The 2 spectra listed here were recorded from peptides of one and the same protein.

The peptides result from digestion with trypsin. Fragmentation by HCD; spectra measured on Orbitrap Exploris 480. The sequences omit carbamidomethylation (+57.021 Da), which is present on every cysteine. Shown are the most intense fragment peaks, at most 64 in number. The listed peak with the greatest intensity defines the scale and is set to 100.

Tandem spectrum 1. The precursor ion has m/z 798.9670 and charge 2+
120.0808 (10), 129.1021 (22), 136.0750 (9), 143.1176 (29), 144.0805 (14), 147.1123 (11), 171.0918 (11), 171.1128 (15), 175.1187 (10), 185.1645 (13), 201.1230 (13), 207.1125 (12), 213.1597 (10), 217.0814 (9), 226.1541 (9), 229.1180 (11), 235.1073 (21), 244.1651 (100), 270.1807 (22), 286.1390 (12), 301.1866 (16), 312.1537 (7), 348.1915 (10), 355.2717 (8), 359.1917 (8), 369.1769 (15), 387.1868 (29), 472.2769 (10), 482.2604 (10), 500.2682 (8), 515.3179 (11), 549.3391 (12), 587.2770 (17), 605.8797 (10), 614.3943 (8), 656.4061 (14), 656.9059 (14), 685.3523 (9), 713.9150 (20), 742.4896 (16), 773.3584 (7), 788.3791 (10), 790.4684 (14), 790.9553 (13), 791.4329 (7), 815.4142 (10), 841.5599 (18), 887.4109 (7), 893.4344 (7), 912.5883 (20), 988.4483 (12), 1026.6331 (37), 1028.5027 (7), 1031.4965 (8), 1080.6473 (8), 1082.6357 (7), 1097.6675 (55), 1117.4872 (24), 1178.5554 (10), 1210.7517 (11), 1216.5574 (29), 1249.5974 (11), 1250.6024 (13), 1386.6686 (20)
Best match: GIDTLANAVKVTLGPK 99%
What each peak is:
m/z 244.1651: y2
m/z 1097.6675: y11
m/z 1026.6331: y10
m/z 387.1868: b4
m/z 143.1176: a2
m/z 129.1021: y1-H2O
m/z 912.5883: y9
m/z 713.9150: y14 2+
m/z 841.5599: y8
m/z 301.1866: y3
m/z 742.4896: y7
m/z 171.1128: b2
m/z 369.1769: b4-H2O
m/z 656.9059: y13 2+ iso1
m/z 656.4061: y13 2+
m/z 790.4684: prec-NH3 2+
m/z 201.1230: internal-VT
m/z 286.1390: b3
m/z 549.3391: y11 2+
m/z 229.1180: internal-ID
m/z 515.3179: y5
m/z 147.1123: y1
m/z 1210.7517: y12
m/z 482.2604: b5-H2O
m/z 472.2769: a5
m/z 605.8797: y12 2+
m/z 685.3523: b7
m/z 217.0814: internal-DT
m/z 226.1541: y2-H2O
m/z 1080.6473: y11-NH3
m/z 614.3943: y6
m/z 500.2682: b5
m/z 359.1917: a4
m/z 1082.6357: b11
Probably co-isolated: AYIAFDTPEELEAK, charge 2, m/z 798.89; its peaks: b2 235.1073, b3 348.1915, y7 815.4142, y10 1178.5554, y11 1249.5974

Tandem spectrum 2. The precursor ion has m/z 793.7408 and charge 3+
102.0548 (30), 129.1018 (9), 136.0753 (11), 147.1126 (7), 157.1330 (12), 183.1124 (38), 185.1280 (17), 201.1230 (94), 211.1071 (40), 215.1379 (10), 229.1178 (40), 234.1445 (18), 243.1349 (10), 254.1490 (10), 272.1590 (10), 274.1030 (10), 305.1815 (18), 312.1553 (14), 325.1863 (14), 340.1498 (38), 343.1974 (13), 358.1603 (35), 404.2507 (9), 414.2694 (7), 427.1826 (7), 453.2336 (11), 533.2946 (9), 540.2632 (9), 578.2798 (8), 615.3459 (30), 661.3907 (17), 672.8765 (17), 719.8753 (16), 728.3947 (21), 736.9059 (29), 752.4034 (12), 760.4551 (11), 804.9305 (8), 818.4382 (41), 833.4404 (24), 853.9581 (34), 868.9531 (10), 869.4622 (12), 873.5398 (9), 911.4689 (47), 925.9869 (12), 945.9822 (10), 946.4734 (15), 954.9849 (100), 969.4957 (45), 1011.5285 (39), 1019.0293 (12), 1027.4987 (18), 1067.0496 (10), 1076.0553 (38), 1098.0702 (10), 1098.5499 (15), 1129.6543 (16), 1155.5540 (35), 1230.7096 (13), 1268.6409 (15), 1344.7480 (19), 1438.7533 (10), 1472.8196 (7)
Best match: EVELSDAYQNTGAQLVKEVASK 99%
What each peak is:
m/z 954.9849: y18 2+
m/z 201.1230: a2
m/z 911.4689: y17 2+
m/z 818.4382: y15 2+
m/z 229.1178: b2
m/z 211.1071: b2-H2O
m/z 1011.5285: y19 2+
m/z 1076.0553: y20 2+
m/z 340.1498: b3-H2O
m/z 358.1603: b3
m/z 853.9581: y16 2+
m/z 102.0548: a1
m/z 736.9059: y14 2+
m/z 728.3947: y14-NH3 2+
m/z 1344.7480: y13
m/z 305.1815: y3
m/z 234.1445: y2
m/z 661.3907: y6
m/z 672.8765: y13 2+
m/z 1129.6543: y11
m/z 946.4734: y18-NH3 2+
m/z 1230.7096: y12
m/z 453.2336: b4-H2O
m/z 136.0753: Imm-Y
m/z 760.4551: y7
m/z 243.1349: internal-EL
m/z 215.1379: internal-EL-CO
m/z 945.9822: y18-H2O 2+
m/z 274.1030: internal-SDA
m/z 1067.0496: y20-H2O 2+
m/z 404.2507: y4
m/z 533.2946: y5
m/z 873.5398: y8
m/z 129.1018: y1-H2O
m/z 540.2632: b5-H2O
m/z 147.1126: y1

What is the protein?
Chaperonin GroEL (groL, A0A414L7M1, Bacteroides intestinalis).

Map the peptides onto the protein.
GIDTLANAVKVTLGPK (18-33), EVELSDAYQNTGAQLVKEVASK (58-79).

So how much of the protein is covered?
Together they cover 38 out of 545 residues (7%).